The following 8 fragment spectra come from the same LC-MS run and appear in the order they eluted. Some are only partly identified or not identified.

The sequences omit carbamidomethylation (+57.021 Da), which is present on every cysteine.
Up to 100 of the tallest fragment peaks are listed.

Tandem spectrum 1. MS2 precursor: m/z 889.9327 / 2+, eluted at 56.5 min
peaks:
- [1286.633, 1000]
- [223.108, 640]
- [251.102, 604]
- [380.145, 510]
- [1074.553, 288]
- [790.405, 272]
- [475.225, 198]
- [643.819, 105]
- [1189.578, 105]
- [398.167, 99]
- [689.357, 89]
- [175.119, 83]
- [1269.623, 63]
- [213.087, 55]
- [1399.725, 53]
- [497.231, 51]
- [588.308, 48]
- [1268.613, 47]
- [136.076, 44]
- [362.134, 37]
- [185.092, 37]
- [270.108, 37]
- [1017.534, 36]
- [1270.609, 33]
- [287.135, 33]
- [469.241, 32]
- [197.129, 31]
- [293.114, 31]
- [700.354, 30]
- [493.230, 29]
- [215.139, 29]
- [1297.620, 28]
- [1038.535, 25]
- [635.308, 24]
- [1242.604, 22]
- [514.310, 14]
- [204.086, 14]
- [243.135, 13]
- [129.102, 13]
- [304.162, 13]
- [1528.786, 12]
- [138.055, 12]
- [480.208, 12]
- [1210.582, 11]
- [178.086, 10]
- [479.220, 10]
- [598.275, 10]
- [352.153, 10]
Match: SYELPDGQVTTIGNER (0.75)
Peak assignments:
ion	m/z
Y immonium	136.076
y1	175.119
internal-PD-CO	185.092
internal-TI-H2O	197.129
internal-PD	213.087
internal-TI	215.139
a2	223.108
internal-EL	243.135
b2	251.102
internal-PDG	270.108
y2-NH3	287.135
internal-YE	293.114
y2	304.162
a3	352.153
b3-H2O	362.134
b3	380.145
internal-PDGQ	398.167
y4	475.225
b4	493.230
y5	588.308
y12-NH3++	635.308
y12++	643.819
y6	689.357
y13++	700.354
y7	790.405
y9	1017.534
y10	1074.553
y11	1189.578
y12-H2O	1268.613
y12-H2O isotope	1269.623
y12	1286.633
y13	1399.725

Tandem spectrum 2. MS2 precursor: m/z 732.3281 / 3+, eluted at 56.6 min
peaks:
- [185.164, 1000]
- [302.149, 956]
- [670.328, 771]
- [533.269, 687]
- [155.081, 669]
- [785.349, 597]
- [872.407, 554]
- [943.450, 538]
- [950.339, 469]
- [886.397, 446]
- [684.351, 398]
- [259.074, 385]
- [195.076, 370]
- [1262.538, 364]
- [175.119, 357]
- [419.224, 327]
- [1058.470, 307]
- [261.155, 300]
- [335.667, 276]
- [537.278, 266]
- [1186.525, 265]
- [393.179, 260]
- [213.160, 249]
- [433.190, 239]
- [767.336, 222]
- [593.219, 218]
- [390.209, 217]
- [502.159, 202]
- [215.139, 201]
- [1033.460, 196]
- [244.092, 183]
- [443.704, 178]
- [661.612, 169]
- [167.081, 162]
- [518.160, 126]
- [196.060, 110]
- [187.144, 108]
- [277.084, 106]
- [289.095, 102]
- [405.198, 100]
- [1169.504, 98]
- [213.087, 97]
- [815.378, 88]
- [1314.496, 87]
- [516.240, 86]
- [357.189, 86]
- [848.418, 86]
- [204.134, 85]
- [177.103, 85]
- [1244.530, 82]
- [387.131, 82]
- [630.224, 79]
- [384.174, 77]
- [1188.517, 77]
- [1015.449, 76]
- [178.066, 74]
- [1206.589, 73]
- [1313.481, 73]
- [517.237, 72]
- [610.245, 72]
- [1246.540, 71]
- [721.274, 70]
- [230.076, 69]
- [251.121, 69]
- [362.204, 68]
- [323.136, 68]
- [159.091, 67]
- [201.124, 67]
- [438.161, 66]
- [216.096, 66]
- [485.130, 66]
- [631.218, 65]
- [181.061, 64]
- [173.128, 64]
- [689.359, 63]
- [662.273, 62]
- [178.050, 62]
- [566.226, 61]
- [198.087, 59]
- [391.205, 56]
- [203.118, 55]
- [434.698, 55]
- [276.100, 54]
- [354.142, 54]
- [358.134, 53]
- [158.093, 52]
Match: VIPGFMCQGGDFTN[+0.9840]HNGTGGK (0.99)
Chemical formula: C93H139N27O31S2 | Calculated monoisotopic mass: 2193.9572 Da
Peak assignments:
ion	m/z
a2	185.164
internal-GTG-H2O	198.087
y2	204.134
b2	213.160
internal-GTG	216.096
internal-GGD	230.076
y3	261.155
internal-PGF	302.149
y7++	335.667
internal-TN[+0.9840]H	354.142
internal-QGGD	358.134
y4	362.204
y8-H2O++	384.174
y8++	393.179
y5	419.224
internal-PGFM	433.190
y9-H2O++	434.698
y9++	443.704
y6-NH3	516.240
y10++	517.237
y6	533.269
internal-PGFMC	593.219
y19+++	661.612
y7	670.328
internal-PGFMCQ	721.274
y8-H2O	767.336
y8	785.349
y9	886.397
y10-H2O	1015.449
y10	1033.460
y13-H2O	1244.530
y13	1262.538

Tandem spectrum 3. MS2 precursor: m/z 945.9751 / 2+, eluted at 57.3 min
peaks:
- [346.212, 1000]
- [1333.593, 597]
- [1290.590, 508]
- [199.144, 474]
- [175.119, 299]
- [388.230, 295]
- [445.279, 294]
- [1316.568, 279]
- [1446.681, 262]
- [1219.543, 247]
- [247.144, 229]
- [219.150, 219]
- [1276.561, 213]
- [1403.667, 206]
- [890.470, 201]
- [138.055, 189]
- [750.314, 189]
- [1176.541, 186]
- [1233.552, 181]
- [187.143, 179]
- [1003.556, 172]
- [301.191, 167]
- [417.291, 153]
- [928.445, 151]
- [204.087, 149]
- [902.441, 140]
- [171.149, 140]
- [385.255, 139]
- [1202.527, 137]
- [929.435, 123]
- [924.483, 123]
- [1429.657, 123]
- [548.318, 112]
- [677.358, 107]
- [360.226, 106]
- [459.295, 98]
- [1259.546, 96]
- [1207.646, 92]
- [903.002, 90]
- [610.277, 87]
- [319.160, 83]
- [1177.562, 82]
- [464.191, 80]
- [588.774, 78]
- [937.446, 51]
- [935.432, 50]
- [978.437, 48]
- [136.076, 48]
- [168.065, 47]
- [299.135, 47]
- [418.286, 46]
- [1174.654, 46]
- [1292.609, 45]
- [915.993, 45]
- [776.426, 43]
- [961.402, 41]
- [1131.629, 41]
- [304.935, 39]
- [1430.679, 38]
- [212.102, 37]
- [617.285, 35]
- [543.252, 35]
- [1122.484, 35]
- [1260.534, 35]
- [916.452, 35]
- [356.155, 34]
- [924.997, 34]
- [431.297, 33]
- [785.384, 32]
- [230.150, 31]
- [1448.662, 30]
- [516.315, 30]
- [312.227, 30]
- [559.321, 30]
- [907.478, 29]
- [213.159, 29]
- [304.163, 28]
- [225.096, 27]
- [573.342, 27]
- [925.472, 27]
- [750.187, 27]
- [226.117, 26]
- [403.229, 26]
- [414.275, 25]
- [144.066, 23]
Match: VVFVIGGPGSGK[+43.0058]GTQCER (0.90)
Chemical formula: C80H131N25O26S | Calculated monoisotopic mass: 1889.9418 Da
Peak assignments:
ion	m/z
a2	171.149
y1	175.119
b2	199.144
internal-GGP	212.102
internal-VI	213.159
internal-VF-CO	219.150
internal-VF	247.144
internal-GPGS	299.135
y2	304.163
b3	346.212
internal-FVI	360.226
b4	445.279
internal-VFVI	459.295
y3	464.191
y11++	610.277
y6	750.314
b16-H2O++	785.384
y8-NH3	961.402
y8	978.437
y10	1122.484
y11-NH3	1202.527
y11	1219.543
y12-NH3	1259.546
y12	1276.561
y13-NH3	1316.568
y13	1333.593
y14-NH3	1429.657
y14	1446.681

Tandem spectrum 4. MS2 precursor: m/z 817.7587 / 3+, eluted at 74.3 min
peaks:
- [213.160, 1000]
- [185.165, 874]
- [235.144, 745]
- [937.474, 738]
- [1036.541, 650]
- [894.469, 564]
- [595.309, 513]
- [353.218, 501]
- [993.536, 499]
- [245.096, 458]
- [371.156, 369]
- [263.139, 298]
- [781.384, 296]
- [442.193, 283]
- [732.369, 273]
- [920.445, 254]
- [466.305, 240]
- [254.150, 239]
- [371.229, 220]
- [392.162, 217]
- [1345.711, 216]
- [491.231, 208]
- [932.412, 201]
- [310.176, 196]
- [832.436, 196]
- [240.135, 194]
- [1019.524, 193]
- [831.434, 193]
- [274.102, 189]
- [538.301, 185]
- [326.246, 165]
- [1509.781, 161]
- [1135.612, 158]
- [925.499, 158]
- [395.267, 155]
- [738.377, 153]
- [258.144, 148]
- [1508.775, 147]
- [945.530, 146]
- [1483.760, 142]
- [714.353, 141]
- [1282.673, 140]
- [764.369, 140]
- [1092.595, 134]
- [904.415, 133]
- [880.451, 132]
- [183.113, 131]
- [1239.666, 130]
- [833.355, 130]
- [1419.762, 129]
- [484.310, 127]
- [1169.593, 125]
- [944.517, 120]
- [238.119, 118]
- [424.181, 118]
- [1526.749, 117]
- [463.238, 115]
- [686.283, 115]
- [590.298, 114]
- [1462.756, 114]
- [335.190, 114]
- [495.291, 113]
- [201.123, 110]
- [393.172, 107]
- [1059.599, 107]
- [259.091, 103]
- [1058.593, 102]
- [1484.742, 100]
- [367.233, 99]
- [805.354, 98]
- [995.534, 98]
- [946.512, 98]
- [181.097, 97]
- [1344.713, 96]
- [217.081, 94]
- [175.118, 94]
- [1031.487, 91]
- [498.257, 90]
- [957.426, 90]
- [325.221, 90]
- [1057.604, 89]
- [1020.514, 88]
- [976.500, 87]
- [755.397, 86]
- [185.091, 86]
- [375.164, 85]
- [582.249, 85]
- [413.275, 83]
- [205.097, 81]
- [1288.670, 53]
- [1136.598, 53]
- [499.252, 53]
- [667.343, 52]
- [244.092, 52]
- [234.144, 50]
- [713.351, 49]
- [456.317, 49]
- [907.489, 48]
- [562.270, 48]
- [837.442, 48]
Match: VIISAPSADAPM[+15.9949]FVVGVNEGK[+43.0058]YK (0.85)
Chemical formula: C110H175N27O34S | Calculated monoisotopic mass: 2450.2515 Da
Peak assignments:
ion	m/z
a2	185.165
b2	213.160
internal-SAD	274.102
y2	310.176
b3	326.246
internal-PSAD	371.156
internal-PM[+15.9949]F	392.162
b4-H2O	395.267
b4	413.275
internal-PSADA	442.193
a5	456.317
b5-H2O	466.305
b5	484.310
internal-PM[+15.9949]FV	491.231
y4	538.301
internal-PM[+15.9949]FVV	590.298
y5	667.343
y6-NH3	764.369
y6	781.384
y7	880.451
b10-H2O	907.489
y8-NH3	920.445
b10	925.499
y8	937.474
y9-NH3	1019.524
y9	1036.541
y10	1135.612
b12	1169.593
y11	1282.673
y13-H2O	1508.775
y13-H2O isotope	1509.781
y13	1526.749

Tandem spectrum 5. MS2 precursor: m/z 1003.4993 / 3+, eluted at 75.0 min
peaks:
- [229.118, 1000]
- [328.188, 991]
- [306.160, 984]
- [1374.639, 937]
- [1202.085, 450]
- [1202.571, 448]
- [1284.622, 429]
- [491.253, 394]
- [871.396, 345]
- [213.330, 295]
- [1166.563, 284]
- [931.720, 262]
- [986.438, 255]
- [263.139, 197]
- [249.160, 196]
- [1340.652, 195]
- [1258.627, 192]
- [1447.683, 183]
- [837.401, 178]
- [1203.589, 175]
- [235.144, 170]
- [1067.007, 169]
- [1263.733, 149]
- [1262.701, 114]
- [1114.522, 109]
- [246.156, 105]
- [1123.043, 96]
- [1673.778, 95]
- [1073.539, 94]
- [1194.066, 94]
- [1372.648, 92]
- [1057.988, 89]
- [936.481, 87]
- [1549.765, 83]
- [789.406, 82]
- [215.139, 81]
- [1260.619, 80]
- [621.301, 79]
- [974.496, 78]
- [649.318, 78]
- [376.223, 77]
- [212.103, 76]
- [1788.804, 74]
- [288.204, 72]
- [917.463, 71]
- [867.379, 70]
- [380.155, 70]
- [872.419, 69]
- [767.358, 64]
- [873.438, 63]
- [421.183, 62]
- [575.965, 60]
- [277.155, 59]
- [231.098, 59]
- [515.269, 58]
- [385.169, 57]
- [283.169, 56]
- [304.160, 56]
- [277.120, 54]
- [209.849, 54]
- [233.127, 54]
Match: DIVYIASLETLDNGKPYKDSYTVDMR at M+2 (0.99)
Chemical formula: C133H208N32O45S | Calculated monoisotopic mass: 3005.4692 Da
Peak assignments:
ion	m/z
internal-TL	215.139
b2	229.118
internal-ET	231.098
internal-VY-CO	235.144
internal-YI-CO	249.160
internal-VY	263.139
internal-YI	277.155
y2	306.160
b3	328.188
internal-IVY	376.223
y3	421.183
b4	491.253
y5	621.301
y14++	837.401
y7	871.396
y8	986.438
y18-NH3++	1057.988
y9	1114.522
y19++	1123.043
y20++	1166.563
y21++	1202.085
y22++	1258.627
b23-H2O++	1284.622
y11	1374.639
y14	1673.778
y15	1788.804

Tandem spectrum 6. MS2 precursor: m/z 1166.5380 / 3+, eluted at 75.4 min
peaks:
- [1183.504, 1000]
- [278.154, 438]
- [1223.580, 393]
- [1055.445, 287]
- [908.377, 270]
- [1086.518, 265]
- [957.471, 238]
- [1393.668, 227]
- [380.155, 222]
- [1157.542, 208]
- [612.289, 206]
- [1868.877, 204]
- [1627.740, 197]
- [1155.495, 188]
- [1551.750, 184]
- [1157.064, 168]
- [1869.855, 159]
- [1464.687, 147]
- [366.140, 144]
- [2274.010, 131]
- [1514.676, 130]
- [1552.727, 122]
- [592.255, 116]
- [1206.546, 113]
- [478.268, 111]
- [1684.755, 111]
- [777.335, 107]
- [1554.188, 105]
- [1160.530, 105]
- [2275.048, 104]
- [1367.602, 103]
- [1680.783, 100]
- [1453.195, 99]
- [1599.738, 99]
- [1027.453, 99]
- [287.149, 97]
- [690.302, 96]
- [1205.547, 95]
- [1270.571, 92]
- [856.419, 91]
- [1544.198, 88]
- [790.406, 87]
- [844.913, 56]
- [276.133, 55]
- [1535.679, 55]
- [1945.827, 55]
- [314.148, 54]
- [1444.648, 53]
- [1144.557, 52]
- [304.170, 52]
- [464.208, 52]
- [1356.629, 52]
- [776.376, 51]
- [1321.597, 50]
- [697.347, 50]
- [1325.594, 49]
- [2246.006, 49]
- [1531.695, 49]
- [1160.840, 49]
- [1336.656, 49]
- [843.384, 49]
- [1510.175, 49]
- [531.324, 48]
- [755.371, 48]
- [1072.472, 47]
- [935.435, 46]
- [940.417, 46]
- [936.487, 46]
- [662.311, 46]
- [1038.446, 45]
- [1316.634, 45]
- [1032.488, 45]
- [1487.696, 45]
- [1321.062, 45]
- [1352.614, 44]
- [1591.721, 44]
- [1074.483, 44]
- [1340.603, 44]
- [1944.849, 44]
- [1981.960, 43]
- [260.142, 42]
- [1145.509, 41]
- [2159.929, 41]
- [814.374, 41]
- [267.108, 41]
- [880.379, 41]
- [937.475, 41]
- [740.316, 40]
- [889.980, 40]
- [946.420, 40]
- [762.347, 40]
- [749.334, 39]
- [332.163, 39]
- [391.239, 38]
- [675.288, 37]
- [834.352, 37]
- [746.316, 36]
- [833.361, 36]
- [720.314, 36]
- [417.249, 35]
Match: FRCPESMFQPSFLGMESAGIHETTYNSIMK at M+2 (0.98)
Chemical formula: C153H231N39O47S4 | Calculated monoisotopic mass: 3494.5767 Da
Peak assignments:
ion	m/z
y2-H2O	260.142
internal-HE	267.108
internal-FQ	276.133
y2	278.154
b2-NH3	287.149
internal-PSF-H2O	314.148
internal-PSF	332.163
y3	391.239
b3	464.208
y4	478.268
b9++	592.255
y10++	612.289
a5	662.311
b11-H2O++	675.288
b5	690.302
y12++	697.347
y6	755.371
y14++	776.376
b6	777.335
b13++	814.374
y7	856.419
a7	880.379
b7	908.377
y8	957.471
a8	1027.453
b8	1055.445
y9	1086.518
y21++	1157.064
b9	1183.504
b21++	1205.547
y10-NH3	1206.546
y10	1223.580
y11	1336.656
b11	1367.602
y12	1393.668
y13	1464.687
b12	1514.676
b27-H2O++	1544.198
y14	1551.750
a13	1599.738
b13	1627.740
y15	1680.783
b14	1684.755
y17	1868.877
b16	1944.849
y18	1981.960
b19	2159.929

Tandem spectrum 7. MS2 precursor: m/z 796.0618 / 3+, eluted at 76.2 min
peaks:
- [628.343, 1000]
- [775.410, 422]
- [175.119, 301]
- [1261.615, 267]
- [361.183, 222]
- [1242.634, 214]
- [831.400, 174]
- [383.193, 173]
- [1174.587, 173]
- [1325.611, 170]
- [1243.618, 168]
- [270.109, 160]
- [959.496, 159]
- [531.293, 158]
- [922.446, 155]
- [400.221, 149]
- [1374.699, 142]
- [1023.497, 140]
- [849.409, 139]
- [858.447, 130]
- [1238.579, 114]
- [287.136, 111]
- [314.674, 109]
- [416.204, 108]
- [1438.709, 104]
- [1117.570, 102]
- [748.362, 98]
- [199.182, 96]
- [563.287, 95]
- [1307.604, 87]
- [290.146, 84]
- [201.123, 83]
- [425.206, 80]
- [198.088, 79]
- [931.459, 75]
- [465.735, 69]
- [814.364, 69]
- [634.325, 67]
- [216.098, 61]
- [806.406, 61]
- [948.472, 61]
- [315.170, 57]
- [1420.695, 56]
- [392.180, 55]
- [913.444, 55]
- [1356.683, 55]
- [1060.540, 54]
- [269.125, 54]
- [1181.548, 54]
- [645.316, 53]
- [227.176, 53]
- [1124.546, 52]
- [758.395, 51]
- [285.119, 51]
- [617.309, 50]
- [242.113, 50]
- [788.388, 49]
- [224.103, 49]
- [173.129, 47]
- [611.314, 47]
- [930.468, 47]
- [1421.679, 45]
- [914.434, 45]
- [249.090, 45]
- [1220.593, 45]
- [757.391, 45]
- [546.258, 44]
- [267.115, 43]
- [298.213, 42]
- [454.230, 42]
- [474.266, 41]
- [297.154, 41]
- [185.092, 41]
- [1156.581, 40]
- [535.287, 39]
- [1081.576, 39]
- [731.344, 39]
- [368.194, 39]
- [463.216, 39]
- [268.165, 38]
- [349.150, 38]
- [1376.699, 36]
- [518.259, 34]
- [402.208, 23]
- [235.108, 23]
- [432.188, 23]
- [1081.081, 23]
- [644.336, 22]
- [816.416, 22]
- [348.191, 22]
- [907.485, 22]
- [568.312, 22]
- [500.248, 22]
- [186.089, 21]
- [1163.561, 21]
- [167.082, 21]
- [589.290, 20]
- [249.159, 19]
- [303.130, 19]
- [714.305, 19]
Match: [+43.0058]-KDLYANTVLSGGTTM[+15.9949]FPGIADR (0.70) / K[+43.0058]DLYANTVLSGGTTM[+15.9949]FPGIADR (0.20)
Peak assignments (top candidate):
ion	m/z
internal-TV-CO	173.129
y1	175.119
internal-AN	186.089
internal-NT-H2O	198.088
internal-TV	201.123
internal-NT	216.098
internal-YA	235.108
internal-TM[+15.9949]	249.090
internal-PGI	268.165
b2-H2O	269.125
b2-NH3	270.109
b2	287.136
y2	290.146
internal-SGGT	303.130
y6++	314.674
internal-LYA	348.191
internal-YAN	349.150
y3	361.183
b3-NH3	383.193
internal-DLY	392.180
b3	400.221
b7-H2O++	416.204
b7++	425.206
internal-PGIAD	454.230
internal-DLYA	463.216
b8-H2O++	465.735
y4	474.266
y5	531.293
a4	535.287
b4-NH3	546.258
b4	563.287
y6-NH3	611.314
y6	628.343
b5	634.325
b6-NH3	731.344
b6	748.362
y7-H2O	757.391
y7-NH3	758.395
y7	775.410
b7-H2O	831.400
b7	849.409
y8-CH4SO	858.447
y8	922.446
b8-H2O	930.468
b8-NH3	931.459
b8	948.472
y9-CH4SO	959.496
y9	1023.497
y10-CH4SO	1060.540
y11-CH4SO	1117.570
y10	1124.546
y11-H2O	1163.561
y12-CH4SO	1174.587
y11	1181.548
y12-H2O	1220.593
y12	1238.579
y13-CH4SO	1261.615
y13-H2O	1307.604
y13	1325.611
y14-CH4SO	1374.699
y14-H2O	1420.695
y14-NH3	1421.679
y14	1438.709

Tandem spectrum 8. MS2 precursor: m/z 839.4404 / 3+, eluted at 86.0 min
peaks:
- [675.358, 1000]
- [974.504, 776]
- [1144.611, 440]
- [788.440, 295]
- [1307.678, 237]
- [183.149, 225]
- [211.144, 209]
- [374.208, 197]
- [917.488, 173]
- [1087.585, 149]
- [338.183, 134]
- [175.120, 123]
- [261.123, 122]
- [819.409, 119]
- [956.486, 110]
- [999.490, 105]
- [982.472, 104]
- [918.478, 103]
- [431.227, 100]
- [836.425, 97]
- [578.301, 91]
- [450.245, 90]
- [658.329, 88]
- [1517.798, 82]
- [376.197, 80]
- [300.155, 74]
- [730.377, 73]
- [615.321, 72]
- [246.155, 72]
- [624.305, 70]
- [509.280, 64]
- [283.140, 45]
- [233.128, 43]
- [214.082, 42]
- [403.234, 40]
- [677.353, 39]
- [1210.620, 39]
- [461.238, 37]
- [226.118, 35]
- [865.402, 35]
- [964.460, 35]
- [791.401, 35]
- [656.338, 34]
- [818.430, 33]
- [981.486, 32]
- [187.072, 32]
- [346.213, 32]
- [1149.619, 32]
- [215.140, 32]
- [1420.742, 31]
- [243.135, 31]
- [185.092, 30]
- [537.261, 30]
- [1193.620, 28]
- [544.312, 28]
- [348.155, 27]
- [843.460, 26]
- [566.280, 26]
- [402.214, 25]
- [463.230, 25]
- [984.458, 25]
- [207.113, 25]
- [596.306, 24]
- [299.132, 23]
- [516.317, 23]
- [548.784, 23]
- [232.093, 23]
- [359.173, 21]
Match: FGK[+43.0058]SPYLYPLYGLGELPQGFAR (0.85)
Chemical formula: C121H174N28O31 | Calculated monoisotopic mass: 2515.2900 Da
Peak assignments:
ion	m/z
y1	175.120
internal-PL-CO	183.149
internal-SP	185.092
internal-GE	187.072
internal-PL	211.144
internal-EL-CO	215.140
internal-PQ	226.118
internal-PY-CO	233.128
internal-EL	243.135
y2	246.155
internal-PY	261.123
internal-PQG	283.140
internal-LGE	300.155
y6++	338.183
internal-SPY	348.155
b3-NH3	359.173
internal-PYL	374.208
b3	376.197
internal-PLYG	431.227
y4	450.245
internal-SPYL	461.238
b4	463.230
internal-PLYGL	544.312
b9++	548.784
y5	578.301
b10-H2O++	596.306
y6-NH3	658.329
y6	675.358
y7	788.440
b14-H2O++	791.401
b7-H2O	818.430
b7-NH3	819.409
b7	836.425
y8	917.488
y9-H2O	956.486
y9	974.504
b8-H2O	981.486
b8-NH3	982.472
b8	999.490
y10	1087.585
y11	1144.611
y12	1307.678
y13	1420.742
y14	1517.798

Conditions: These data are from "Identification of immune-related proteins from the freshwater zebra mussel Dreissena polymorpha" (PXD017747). Taxonomy: Dreissena polymorpha. Enzymatic digestion was performed using trypsin. Instrument | Q Exactive HF.